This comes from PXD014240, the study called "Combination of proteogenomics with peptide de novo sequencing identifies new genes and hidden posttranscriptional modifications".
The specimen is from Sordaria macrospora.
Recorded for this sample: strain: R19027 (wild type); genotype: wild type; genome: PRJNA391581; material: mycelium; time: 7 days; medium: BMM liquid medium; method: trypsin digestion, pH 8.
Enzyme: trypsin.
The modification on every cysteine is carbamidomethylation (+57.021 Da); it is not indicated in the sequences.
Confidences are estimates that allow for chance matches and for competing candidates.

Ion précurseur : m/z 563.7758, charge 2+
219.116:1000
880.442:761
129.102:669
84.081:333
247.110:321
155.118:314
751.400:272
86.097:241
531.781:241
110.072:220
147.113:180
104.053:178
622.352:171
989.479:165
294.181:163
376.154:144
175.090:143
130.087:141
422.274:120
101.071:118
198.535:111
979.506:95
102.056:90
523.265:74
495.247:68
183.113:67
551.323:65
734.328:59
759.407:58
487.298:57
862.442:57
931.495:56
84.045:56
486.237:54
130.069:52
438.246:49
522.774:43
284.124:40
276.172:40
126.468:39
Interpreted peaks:
219.116: a2
880.442: y7
129.102: y1-H2O
84.081: K-NH3 immonium
247.110: b2
751.400: y6
531.781: precursor-CH4SO++
147.113: y1
104.053: M immonium
622.352: y5
294.181: y2
376.154: b3
130.087: y1-NH3
422.274: y3
979.506: y8
102.056: E immonium
183.113: b2-CH4SO
551.323: y4
862.442: y7-H2O
84.045: E-H2O immonium
276.172: y2-H2O
Best match: M(+15.99)VEEAEKFK 99%
From protein: non-chaperonin molecular chaperone ATPase (SMACR_04972, A0A8S8ZGD3) | Location: 608-616 | Order not shown by the fragments: none